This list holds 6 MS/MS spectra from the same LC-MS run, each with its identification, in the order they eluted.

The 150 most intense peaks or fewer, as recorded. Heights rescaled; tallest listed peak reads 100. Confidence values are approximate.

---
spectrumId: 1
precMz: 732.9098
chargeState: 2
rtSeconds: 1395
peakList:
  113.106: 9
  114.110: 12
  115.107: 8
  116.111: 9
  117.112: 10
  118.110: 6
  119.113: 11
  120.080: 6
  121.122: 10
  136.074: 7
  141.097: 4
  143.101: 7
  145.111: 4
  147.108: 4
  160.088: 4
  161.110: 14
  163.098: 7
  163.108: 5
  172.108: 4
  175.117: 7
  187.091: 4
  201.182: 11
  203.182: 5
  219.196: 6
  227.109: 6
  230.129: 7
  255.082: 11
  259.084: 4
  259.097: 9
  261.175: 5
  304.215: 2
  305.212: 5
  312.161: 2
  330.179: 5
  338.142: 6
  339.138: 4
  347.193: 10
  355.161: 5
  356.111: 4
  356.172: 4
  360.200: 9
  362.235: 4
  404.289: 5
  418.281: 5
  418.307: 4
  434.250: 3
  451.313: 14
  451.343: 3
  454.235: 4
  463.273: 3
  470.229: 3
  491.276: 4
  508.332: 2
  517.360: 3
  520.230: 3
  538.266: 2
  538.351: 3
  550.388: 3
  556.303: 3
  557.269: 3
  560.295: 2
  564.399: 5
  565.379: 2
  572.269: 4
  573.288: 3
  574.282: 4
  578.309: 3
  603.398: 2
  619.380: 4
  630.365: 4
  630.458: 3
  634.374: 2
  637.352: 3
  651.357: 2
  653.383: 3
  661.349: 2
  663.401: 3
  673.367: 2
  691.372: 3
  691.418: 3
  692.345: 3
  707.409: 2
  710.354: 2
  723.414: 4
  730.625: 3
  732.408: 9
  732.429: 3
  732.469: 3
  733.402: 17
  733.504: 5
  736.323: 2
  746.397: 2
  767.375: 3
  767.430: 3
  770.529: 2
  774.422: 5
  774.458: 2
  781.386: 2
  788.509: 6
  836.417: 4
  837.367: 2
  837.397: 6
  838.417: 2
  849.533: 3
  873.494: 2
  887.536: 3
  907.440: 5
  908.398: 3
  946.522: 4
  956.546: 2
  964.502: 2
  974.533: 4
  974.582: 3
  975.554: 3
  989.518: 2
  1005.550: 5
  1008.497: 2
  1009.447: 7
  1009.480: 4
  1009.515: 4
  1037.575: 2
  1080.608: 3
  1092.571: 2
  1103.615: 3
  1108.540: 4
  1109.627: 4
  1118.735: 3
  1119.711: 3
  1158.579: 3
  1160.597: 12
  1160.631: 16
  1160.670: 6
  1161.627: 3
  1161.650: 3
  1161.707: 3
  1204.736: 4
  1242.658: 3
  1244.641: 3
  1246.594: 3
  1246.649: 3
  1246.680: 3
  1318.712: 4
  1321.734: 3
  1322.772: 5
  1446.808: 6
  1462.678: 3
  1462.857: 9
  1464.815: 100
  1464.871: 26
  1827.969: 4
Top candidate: (itraq8)-GESLISNLATR (good, 90%)
Protein: Glycosyl hydrolase family 13 catalytic domain-containing protein (Ahy_B06g080068, A0A444YH16)
Protein positions: 600-610
What each peak is:
  175.117 y1
  774.458 y7
  887.536 y8
  974.582 y9
  1103.615 y10
  362.235 b1
  491.276 b2
  578.309 b3
  1005.550 b7
  330.179 y3-NH3
  956.546 y9-H2O
  560.295 b3-H2O
  873.494 b6-H2O
  463.273 a2
  305.212 tag ion
  113.106 tag reporter
  114.110 tag reporter
  115.107 tag reporter
  116.111 tag reporter
  117.112 tag reporter
  118.110 tag reporter
  119.113 tag reporter
  121.122 tag reporter

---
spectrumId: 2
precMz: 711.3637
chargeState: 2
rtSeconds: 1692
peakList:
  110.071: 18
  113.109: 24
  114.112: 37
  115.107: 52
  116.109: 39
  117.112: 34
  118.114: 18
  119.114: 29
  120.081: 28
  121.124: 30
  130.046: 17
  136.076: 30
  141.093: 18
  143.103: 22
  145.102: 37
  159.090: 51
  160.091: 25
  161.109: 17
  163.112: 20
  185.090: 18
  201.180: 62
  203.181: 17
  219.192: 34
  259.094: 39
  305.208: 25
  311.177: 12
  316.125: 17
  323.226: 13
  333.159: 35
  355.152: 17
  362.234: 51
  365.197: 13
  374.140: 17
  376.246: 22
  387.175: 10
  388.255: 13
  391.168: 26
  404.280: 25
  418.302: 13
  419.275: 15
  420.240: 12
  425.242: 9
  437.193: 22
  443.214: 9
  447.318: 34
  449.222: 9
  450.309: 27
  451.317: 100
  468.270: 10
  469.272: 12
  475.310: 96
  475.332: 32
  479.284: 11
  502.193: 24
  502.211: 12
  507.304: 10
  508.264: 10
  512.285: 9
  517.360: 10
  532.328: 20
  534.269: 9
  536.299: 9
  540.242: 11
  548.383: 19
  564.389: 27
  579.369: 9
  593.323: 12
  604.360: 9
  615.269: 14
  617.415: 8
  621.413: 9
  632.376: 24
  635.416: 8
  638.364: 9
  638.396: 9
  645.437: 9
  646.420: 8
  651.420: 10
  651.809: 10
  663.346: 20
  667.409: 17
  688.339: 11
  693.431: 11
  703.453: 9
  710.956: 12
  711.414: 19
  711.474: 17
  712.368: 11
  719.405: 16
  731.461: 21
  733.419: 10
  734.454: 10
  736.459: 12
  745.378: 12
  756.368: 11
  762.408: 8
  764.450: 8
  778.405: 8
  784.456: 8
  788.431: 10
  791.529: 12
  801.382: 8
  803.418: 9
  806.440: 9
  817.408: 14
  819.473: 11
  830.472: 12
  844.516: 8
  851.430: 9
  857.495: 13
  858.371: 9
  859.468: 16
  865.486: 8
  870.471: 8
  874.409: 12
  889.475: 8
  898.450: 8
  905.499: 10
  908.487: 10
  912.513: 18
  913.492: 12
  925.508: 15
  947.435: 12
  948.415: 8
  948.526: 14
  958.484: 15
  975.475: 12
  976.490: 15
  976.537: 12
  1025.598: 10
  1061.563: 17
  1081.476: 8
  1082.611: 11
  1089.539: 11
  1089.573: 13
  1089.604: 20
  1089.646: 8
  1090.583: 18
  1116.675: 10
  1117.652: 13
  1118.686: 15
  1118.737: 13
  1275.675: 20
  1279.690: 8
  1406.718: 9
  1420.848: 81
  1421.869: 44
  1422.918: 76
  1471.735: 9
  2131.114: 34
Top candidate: (itraq8)-GIPM(ox)EQLWQ (firm, 98%)
What each peak is:
  333.159 y2
  947.435 y7
  362.234 b1
  475.310 b2
  719.405 b4
  976.490 b6
  1089.604 b7
  1275.675 b8
  316.125 y2-NH3
  784.456 b5-CH4SO
  912.513 b6-CH4SO
  958.484 b6-H2O
  1025.598 b7-CH4SO
  447.318 a2
  159.090 imm. W
  113.109 tag reporter
  114.112 tag reporter
  115.107 tag reporter
  116.109 tag reporter
  117.112 tag reporter
  118.114 tag reporter
  119.114 tag reporter

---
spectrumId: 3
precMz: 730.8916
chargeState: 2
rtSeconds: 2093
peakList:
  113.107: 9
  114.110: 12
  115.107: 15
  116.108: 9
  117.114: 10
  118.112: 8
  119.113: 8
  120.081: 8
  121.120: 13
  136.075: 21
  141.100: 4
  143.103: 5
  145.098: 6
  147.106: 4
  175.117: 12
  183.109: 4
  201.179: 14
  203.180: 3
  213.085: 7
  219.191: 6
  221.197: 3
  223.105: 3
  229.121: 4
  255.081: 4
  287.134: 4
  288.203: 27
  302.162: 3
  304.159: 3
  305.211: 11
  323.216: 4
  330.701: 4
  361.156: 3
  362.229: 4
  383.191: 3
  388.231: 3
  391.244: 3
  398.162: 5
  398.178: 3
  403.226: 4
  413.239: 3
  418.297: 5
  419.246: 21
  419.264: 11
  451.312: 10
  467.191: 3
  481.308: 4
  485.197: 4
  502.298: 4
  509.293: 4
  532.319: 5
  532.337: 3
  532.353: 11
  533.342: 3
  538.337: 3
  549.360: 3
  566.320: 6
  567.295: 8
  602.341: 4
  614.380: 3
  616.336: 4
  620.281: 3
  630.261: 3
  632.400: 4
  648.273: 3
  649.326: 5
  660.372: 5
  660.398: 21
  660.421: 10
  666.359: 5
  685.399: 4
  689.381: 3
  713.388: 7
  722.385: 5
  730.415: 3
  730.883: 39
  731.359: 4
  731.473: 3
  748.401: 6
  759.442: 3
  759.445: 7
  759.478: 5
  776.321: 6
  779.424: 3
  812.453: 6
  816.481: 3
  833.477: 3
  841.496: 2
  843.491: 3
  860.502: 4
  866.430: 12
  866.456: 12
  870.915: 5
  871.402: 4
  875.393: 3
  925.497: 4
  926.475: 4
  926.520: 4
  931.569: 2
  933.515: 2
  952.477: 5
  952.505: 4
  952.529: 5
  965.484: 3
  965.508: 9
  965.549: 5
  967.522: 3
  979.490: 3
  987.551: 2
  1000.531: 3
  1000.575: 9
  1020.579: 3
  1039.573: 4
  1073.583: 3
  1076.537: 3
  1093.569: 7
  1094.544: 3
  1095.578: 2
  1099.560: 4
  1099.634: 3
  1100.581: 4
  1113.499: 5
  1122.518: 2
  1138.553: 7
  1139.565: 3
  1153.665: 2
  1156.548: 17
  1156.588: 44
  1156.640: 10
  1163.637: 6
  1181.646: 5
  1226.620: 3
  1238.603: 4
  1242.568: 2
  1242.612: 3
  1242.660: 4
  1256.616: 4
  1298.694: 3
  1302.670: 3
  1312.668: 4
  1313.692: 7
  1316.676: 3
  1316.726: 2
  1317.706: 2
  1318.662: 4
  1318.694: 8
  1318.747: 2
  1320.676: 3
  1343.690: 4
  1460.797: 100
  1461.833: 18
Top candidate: (itraq8)-GFGFVNFVNR (good, 90%)
What each peak is:
  175.117 y1
  388.231 y3
  649.326 y5
  748.401 y6
  952.505 y8
  1099.560 y9
  362.229 b1
  509.293 b2
  566.320 b3
  713.388 b4
  812.453 b5
  926.520 b6
  1073.583 b7
  481.308 a2
  538.337 a3
  722.385 parent-NH3²⁺
  305.211 tag ion
  113.107 tag reporter
  114.110 tag reporter
  115.107 tag reporter
  116.108 tag reporter
  117.114 tag reporter
  118.112 tag reporter
  119.113 tag reporter
  121.120 tag reporter
Probably mixed in: (itraq8)-NLQVTASYPDGQSYQVSYNVDLR/4 at m/z 731.11, with y2 288.203, y3 403.226, y4 502.298, b2 532.337, y5 616.336, b3 660.398, b5 860.502, y7 866.430, y10 1256.616

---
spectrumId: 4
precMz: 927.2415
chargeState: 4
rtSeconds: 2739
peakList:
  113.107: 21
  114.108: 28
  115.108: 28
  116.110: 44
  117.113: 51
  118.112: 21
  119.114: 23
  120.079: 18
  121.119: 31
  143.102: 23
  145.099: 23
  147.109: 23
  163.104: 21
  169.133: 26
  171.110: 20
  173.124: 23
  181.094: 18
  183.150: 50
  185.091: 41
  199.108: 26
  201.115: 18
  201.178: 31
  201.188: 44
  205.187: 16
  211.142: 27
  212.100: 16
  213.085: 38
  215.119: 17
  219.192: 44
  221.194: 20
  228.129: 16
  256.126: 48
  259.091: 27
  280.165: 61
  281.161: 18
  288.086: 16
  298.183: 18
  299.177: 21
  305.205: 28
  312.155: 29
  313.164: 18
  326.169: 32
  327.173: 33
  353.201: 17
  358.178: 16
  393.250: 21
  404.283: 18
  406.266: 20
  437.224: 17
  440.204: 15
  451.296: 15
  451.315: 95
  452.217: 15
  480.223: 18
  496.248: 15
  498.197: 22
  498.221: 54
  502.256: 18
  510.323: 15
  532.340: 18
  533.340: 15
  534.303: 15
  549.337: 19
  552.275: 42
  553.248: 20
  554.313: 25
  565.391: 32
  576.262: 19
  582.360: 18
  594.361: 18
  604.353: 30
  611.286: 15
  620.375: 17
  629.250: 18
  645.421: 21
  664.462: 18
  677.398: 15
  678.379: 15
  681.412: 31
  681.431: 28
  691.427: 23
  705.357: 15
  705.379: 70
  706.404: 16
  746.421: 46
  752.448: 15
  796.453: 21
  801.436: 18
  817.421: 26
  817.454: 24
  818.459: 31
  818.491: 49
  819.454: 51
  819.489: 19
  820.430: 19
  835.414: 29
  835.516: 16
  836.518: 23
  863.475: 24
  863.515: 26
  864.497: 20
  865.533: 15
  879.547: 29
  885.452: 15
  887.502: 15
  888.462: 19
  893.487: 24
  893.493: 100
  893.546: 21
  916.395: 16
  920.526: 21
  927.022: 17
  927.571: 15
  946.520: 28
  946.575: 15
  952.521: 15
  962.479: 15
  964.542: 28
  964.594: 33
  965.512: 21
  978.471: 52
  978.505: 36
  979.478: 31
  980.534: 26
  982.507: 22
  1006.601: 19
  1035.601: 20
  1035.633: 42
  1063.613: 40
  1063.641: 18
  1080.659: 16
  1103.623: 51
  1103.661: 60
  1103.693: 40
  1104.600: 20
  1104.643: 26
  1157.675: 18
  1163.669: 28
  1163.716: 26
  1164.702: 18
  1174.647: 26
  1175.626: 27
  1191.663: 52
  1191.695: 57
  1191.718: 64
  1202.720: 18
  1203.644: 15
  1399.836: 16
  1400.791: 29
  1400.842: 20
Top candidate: (ac)-AAAAARPLVTVQPLDGDMATDAQPTVPLPDVMK(itraq8) (firm, 99%)
What each peak is:
  451.315 y1
  582.360 y2
  681.431 y3
  796.453 y4
  893.493 y5
  1006.601 y6
  1103.661 y7
  1202.720 y8
  1400.791 y10
  1174.647 y31³⁺
  185.091 b2
  256.126 b3
  327.173 b4
  554.313 b6
  863.515 b9
  964.542 b10
  1063.613 b11
  1191.695 b12
  746.421 b8-H2O
  835.516 a9
  1035.633 a11
  288.086 DGD internal
  312.155 PDV internal
  326.169 PLD internal
  498.221 PLDGD internal
  113.107 tag reporter
  114.108 tag reporter
  115.108 tag reporter
  116.110 tag reporter
  117.113 tag reporter
  118.112 tag reporter
  119.114 tag reporter
  121.119 tag reporter

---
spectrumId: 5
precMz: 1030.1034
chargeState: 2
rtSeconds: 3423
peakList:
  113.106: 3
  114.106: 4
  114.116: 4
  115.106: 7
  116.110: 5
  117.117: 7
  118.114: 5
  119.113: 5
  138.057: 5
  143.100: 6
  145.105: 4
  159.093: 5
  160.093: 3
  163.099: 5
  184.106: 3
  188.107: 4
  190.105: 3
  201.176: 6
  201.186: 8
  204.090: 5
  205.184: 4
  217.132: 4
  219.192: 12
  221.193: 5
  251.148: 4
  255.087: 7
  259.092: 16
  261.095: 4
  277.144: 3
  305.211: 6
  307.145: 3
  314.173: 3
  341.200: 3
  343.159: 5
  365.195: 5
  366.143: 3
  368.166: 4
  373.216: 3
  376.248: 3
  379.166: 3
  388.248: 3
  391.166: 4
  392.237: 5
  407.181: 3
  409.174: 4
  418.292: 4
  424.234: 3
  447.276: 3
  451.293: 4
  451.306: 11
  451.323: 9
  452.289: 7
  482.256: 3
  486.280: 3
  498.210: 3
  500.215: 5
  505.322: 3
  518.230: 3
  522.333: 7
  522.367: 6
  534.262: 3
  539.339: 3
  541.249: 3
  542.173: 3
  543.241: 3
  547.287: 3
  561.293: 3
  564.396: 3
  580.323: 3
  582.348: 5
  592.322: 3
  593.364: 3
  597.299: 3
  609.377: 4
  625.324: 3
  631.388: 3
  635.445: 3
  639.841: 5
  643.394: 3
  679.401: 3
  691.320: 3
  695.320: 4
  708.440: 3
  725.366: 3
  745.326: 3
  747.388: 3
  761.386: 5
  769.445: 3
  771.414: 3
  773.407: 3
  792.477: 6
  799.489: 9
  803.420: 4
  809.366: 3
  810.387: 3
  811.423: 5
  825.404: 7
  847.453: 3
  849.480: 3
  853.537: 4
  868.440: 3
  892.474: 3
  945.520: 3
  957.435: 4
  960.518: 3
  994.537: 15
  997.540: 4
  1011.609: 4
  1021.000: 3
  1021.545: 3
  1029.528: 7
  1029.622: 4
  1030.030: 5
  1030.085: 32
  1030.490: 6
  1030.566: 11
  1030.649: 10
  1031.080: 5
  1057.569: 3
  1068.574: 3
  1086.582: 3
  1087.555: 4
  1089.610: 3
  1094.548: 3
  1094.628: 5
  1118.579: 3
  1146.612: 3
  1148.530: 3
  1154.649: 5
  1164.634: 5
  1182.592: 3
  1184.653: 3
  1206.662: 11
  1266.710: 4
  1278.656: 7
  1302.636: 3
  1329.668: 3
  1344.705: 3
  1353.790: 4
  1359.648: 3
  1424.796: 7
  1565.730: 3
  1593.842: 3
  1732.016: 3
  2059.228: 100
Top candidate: (itraq8)-SLSSLSDVIFALAK(itraq8) (good, 90%)
What each peak is:
  451.323 y1
  635.445 y3
  853.537 y5
  505.322 b2
  679.401 b4
  792.477 b5
  994.537 b7
  1424.796 b11
  582.348 y8-NH3²⁺
  769.445 y12-NH3²⁺
  2059.228 parent
  305.211 tag ion
  113.106 tag reporter
  114.106 tag reporter
  114.116 tag reporter
  115.106 tag reporter
  116.110 tag reporter
  117.117 tag reporter
  118.114 tag reporter
  119.113 tag reporter

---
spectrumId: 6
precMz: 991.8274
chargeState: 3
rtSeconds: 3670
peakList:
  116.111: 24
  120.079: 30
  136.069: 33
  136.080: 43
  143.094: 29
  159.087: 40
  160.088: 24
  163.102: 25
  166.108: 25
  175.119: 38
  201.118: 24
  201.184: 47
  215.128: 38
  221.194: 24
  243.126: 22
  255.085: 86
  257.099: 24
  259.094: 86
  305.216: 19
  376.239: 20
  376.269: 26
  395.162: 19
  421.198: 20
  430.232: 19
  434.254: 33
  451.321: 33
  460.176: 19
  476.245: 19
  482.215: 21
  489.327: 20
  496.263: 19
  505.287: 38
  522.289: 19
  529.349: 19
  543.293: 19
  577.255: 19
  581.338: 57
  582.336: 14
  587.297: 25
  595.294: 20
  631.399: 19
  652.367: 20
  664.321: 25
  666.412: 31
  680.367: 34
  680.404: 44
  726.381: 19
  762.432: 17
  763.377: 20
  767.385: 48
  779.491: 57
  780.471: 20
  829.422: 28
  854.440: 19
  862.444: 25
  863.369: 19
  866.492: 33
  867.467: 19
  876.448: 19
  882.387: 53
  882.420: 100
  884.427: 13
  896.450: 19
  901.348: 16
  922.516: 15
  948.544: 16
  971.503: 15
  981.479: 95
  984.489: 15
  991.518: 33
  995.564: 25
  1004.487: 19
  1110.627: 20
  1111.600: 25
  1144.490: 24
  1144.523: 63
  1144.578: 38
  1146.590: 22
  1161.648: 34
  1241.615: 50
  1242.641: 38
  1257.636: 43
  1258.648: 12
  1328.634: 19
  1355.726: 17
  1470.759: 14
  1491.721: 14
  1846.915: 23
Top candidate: (itraq8)-EAFNDVYIAYELMDTDLHQIIR (good, 90%)
What each peak is:
  175.119 y1
  529.349 y4
  666.412 y5
  779.491 y6
  995.564 y8
  1241.615 y10
  434.254 b1
  505.287 b2
  652.367 b3
  1846.915 b13-NH3
  116.111 tag reporter

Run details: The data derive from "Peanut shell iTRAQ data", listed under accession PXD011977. Origin (species): Arachis hypogaea. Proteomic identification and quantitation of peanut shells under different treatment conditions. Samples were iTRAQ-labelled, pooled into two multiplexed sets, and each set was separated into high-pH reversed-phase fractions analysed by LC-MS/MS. Sample details: run type: fraction series; material: shell; extract: high-pH reversed-phase peptide fraction; itraq channels: mixed treatment conditions. The protease used was trypsin. Instrument = TripleTOF 5600.